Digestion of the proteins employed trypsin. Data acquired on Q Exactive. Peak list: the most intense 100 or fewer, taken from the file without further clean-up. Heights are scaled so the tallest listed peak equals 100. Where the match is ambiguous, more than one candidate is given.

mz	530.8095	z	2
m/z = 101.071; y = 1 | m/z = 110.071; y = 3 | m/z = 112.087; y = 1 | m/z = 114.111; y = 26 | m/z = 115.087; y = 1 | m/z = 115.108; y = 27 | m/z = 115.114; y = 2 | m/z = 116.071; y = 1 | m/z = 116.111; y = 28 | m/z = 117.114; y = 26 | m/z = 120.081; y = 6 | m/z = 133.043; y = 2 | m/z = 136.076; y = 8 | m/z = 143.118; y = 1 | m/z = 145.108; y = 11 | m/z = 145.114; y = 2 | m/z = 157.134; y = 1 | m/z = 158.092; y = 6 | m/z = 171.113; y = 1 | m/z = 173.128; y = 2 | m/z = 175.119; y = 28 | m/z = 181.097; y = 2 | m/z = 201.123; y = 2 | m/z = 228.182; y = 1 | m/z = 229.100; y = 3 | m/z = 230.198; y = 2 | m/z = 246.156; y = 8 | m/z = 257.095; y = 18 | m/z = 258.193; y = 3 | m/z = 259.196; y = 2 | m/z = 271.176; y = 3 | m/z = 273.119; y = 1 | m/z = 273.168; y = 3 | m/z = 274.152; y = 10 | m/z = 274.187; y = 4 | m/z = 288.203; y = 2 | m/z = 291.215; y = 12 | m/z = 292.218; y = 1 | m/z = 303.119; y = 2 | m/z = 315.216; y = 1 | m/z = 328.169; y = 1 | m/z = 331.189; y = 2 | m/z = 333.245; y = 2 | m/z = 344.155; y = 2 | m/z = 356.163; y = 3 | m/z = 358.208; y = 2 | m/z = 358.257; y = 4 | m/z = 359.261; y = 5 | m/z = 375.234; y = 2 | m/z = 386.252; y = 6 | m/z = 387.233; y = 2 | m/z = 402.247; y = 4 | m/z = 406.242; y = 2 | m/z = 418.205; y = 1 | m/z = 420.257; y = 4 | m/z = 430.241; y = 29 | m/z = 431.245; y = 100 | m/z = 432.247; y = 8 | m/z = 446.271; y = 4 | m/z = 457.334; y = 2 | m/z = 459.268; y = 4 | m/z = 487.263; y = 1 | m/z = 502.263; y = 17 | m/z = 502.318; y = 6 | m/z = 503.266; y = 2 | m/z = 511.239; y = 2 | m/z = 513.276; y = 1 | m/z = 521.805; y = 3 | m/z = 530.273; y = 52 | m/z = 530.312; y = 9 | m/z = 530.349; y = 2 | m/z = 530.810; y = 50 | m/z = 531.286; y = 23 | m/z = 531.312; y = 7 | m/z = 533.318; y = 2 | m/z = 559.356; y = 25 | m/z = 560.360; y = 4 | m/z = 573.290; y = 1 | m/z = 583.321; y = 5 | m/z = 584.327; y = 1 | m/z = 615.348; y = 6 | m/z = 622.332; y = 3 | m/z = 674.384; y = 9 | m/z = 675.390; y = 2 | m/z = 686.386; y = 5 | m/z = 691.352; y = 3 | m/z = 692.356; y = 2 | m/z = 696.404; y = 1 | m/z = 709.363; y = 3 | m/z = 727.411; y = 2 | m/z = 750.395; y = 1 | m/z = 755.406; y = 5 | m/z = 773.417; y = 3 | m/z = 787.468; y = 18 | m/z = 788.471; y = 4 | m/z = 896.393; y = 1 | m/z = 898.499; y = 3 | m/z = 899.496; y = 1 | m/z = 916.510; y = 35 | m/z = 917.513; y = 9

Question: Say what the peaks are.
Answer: 112.087 (imm. R-17), 114.111 (reporter), 115.108 (reporter), 115.114 (reporter), 116.111 (reporter), 117.114 (reporter), 145.108 (intact tag), 158.092 (y1-17), 175.119 (y1), 246.156 (a1), 271.176 (y2-17), 274.152 (b1), 288.203 (y2), 358.208 (y3-17), 375.234 (y3), 387.233 (b2), 446.271 (y4), 502.263 (b3), 503.266 (b3+i), 521.805 (prec-18^2), 530.810 (prec^2), 531.312 (prec^2+i), 559.356 (y5), 560.360 (y5+i), 615.348 (b4), 674.384 (y6), 675.390 (y6+i), 686.386 (b5), 755.406 (b6-18), 773.417 (b6), 787.468 (y7), 788.471 (y7+i)

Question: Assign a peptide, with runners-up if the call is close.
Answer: (itraq4)-ELDLASLR, confident

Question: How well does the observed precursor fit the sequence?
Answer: The computed m/z is 530.8096; the error is therefore -0.2 ppm.

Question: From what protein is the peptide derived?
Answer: Retinol dehydrogenase 14 (Rdh14, Q9ERI6), residues 111 to 118.